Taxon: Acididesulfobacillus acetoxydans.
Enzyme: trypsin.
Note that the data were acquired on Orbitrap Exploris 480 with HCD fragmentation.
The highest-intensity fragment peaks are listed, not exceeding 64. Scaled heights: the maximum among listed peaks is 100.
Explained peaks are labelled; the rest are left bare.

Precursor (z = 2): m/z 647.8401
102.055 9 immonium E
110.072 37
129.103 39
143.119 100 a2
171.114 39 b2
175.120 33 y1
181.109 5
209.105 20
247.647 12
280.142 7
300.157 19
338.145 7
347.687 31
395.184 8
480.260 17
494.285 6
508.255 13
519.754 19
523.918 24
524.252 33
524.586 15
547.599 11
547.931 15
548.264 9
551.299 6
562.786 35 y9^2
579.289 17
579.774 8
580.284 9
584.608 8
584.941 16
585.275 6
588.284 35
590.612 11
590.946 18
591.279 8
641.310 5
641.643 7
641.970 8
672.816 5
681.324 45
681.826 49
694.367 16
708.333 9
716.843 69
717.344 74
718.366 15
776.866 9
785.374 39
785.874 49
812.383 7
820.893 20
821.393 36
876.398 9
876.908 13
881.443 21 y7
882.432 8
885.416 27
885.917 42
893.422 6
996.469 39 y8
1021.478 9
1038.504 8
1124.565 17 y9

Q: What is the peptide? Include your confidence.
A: {"AVKDYETEIAR": 0.99}
Probable co-eluting peptide: GIEAHAWHGATDAEYRR [z=3] - 300.157 b3, 494.285 y3, 508.255 b5, 579.289 b6, 694.367 y5, 1038.504 y9